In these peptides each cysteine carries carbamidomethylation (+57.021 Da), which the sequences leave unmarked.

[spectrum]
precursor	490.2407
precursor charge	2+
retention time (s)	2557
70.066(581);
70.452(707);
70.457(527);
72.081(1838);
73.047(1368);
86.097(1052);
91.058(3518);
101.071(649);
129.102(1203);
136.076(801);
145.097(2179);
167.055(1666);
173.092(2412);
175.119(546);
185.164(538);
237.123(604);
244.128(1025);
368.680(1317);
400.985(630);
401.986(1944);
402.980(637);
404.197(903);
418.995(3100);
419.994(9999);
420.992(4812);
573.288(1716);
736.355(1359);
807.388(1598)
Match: TAAYGHFGR - secure
Modified residues: none; Elemental formula: C44H62N14O12; Theoretical neutral mass: 978.4672 Da; Mass error: -0.3 ppm; Matched intensity: 28%; Source protein: S-adenosylmethionine synthase isoform type-2 (MAT2A, P31153); Protein positions: 374-382; Order taken from the database: T1-A2, G5-G8
Ions assigned:
ion	m/z
imm(Y)	136.076
a2	145.097
b2	173.092
y1	175.119
b3	244.128
y6++	368.680
y7++	404.197
y5	573.288
y6	736.355
y7	807.388

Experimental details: Source species: Homo sapiens. Sample conditions: strain: MiaPaCa-2; material: cell lysate immunoprecipitate; treatment: glucose starvation; time: 24 h; extract: anti-GFP immunoprecipitation (GFP-Trap). The proteins were cleaved with trypsin. Measured on Q Exactive Plus (HCD).